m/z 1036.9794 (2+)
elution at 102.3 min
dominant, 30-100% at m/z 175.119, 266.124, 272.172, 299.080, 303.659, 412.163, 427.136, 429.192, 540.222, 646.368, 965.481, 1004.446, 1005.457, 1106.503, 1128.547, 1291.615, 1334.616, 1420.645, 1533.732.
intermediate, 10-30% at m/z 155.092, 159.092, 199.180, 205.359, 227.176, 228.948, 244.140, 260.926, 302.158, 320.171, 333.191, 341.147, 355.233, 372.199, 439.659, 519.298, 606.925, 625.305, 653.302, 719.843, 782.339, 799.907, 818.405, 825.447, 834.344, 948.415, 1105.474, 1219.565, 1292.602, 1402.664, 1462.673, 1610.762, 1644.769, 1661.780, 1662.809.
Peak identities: no ion series assigned
Call: no peptide assigned
Observed mass: 2071.944 Da

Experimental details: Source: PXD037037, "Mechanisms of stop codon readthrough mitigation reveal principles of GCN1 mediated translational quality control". Species in the dataset: Caenorhabditis elegans and Homo sapiens. Proteins were digested with trypsin. Instrument: Q Exactive HF, HCD.